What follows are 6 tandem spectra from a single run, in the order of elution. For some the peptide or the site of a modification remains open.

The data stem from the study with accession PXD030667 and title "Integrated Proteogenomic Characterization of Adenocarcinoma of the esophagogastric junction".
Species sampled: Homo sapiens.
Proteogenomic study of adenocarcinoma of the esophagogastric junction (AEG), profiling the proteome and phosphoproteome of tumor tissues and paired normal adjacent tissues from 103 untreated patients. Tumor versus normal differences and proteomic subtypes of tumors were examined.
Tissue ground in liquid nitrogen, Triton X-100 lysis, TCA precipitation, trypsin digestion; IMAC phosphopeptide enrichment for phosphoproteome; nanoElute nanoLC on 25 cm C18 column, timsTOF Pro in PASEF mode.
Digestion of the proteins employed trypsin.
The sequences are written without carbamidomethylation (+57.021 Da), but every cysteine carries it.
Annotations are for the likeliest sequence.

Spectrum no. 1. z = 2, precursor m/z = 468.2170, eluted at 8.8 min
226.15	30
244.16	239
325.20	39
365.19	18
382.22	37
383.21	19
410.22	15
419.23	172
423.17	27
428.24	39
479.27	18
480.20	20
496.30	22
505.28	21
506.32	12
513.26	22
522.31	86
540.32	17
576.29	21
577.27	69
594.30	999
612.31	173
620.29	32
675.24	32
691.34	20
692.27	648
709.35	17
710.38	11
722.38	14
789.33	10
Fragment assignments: none made
Best hit: unknown
Precursor neutral mass: 934.419 Da

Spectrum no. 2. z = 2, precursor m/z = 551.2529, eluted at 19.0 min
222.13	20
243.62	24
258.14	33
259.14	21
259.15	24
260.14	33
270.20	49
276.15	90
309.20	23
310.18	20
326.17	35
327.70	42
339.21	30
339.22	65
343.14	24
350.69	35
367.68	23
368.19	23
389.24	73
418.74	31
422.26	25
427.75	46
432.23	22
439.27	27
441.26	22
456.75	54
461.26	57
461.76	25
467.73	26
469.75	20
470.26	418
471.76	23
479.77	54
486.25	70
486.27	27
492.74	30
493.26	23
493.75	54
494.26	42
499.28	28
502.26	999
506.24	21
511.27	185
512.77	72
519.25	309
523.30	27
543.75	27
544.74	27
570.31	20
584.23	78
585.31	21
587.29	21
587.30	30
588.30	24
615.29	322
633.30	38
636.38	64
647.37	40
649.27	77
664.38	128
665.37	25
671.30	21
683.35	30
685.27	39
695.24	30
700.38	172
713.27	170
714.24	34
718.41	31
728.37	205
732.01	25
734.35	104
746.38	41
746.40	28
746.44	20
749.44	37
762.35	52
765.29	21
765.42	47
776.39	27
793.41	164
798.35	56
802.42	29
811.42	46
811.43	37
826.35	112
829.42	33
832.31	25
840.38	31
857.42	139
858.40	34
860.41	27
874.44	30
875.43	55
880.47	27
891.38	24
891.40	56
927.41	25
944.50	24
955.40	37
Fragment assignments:
276.15 y2
389.24 y3
832.31 y6
270.20 b2
584.23 b4
713.27 b5
826.35 b6
955.40 b7
258.14 y2-H2O
927.41 y7-H2O
339.21 b3-H3PO4
486.25 b4-H3PO4
243.62 b4-H3PO4++
615.29 b5-H3PO4
649.27 b5-CH4SO
728.37 b6-H3PO4
762.35 b6-CH4SO
857.42 b7-H3PO4
891.40 b7-CH4SO
798.35 a6
502.26 prec-H3PO4++
519.25 prec-CH4SO++
Best hit: RLS[Phospho]M[Oxidation]EIEK
Reliability: 75%
Precursor neutral mass: 1100.491 Da

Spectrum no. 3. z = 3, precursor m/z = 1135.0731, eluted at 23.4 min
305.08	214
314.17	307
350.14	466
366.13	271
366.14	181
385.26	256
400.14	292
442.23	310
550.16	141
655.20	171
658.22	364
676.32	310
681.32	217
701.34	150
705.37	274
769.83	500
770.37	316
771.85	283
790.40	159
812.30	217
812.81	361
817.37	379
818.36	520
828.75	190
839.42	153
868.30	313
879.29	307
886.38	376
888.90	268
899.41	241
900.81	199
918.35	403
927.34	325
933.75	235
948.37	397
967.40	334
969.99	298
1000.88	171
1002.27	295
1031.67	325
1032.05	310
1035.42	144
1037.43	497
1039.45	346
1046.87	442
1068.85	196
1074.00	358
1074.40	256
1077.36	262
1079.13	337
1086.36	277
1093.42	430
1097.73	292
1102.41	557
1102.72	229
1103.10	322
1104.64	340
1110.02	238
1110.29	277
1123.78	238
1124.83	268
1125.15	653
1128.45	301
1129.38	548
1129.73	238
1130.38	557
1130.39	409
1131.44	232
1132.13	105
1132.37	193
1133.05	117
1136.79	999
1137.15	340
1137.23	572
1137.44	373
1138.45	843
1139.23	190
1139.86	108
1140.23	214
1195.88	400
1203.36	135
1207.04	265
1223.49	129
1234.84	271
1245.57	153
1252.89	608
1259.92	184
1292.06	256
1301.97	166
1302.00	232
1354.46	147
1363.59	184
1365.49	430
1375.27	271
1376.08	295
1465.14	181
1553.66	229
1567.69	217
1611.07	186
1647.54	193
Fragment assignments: none made
Best hit: unidentified
Precursor neutral mass: 3402.197 Da

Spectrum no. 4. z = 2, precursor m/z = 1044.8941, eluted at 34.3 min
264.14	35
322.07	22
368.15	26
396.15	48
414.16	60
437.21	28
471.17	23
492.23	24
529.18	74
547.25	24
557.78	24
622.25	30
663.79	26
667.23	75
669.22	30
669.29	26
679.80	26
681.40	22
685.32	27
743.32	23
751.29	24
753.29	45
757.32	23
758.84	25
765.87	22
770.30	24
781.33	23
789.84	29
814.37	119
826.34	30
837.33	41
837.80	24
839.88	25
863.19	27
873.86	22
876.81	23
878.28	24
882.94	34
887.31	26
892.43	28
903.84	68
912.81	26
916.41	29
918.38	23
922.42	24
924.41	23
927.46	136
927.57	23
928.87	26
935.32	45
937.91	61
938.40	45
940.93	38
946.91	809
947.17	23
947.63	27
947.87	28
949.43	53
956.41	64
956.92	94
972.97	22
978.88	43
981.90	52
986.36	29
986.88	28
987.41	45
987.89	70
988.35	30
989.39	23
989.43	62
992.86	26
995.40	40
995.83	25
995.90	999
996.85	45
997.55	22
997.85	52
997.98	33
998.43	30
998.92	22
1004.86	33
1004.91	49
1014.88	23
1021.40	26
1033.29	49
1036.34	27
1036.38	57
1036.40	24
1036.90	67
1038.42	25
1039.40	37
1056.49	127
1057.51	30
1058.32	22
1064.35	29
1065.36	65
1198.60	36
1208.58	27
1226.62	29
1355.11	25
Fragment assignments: none made
Best hit: unidentified
Precursor neutral mass: 2087.774 Da

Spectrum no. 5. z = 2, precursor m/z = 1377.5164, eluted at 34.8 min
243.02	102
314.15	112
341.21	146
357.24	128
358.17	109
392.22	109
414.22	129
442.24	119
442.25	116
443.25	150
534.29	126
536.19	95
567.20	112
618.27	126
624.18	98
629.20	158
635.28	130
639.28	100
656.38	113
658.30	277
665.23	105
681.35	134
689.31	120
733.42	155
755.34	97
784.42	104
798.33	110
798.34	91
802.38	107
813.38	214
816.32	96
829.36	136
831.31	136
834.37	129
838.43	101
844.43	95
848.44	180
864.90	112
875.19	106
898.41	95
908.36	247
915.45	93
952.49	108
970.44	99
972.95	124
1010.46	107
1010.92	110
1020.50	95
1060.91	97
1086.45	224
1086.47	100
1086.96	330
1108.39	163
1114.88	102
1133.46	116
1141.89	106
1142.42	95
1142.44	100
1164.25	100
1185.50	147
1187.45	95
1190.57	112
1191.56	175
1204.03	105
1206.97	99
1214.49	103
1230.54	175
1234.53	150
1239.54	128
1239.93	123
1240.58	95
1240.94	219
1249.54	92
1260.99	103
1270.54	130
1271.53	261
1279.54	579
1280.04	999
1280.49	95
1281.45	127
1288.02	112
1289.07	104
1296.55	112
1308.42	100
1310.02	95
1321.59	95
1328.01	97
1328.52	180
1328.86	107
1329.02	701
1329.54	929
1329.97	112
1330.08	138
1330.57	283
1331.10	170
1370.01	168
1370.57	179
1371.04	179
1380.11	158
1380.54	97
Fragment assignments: none made
Best hit: no reliable match
Precursor neutral mass: 2753.018 Da

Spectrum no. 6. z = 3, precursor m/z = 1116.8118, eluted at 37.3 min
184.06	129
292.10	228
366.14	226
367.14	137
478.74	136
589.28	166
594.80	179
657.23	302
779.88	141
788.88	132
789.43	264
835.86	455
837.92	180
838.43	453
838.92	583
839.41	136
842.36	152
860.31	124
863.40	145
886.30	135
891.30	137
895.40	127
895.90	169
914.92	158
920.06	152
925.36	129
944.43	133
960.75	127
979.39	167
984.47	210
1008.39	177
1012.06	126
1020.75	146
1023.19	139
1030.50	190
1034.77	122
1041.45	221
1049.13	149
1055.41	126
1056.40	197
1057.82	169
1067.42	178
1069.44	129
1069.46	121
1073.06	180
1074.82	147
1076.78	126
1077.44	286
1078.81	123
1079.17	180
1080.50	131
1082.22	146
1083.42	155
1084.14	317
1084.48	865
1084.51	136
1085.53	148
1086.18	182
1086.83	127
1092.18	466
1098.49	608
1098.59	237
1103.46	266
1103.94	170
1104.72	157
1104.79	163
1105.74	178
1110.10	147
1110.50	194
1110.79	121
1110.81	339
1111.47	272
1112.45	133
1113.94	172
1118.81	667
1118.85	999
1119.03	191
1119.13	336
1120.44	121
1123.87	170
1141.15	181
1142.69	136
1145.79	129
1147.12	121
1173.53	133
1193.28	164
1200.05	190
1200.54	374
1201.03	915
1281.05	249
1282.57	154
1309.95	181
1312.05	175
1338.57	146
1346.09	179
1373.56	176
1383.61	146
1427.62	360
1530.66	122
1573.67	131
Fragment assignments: none made
Best hit: not identified
Precursor neutral mass: 3347.414 Da